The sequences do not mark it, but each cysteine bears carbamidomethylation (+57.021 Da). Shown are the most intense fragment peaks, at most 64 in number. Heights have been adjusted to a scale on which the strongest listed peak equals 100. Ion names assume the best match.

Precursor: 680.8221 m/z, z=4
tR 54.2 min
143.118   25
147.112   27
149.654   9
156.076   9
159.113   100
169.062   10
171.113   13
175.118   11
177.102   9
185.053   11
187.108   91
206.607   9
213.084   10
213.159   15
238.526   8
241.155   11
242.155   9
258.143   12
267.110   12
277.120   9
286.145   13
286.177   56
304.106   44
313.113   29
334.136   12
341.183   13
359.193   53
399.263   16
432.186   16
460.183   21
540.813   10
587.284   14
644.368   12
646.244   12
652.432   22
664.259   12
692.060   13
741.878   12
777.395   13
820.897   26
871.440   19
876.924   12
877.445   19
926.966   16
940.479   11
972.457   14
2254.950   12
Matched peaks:
147.112	y(1)
169.062	b(2)-18
258.143	y(2)-18
313.113	b(4)-18
334.136	internal GFE
460.183	b(5)-18
646.244	b(7)-18
664.259	b(7)
741.878	y(12)^2
777.395	y(13)^2
871.440	y(15)^2
940.479	y(7)
972.457	y(17)^2
Proposed peptide: EGSGFEGLDSSTANSVELEELRHEK
Estimated probability: 0.90
Modified residues: none
Monoisotopic mass: 2719.2573 Da
Error: +0.7 ppm
Bonds covered: 7 of 24
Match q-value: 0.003
Organism: Bos taurus
Measured neutral mass: 2719.259 Da

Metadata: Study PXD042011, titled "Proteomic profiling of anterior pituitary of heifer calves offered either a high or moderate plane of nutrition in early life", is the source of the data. Sample species: Bos taurus. Peptides were generated by digestion with trypsin. Mass spectrometer: Q Exactive HF. Fragmentation method: HCD.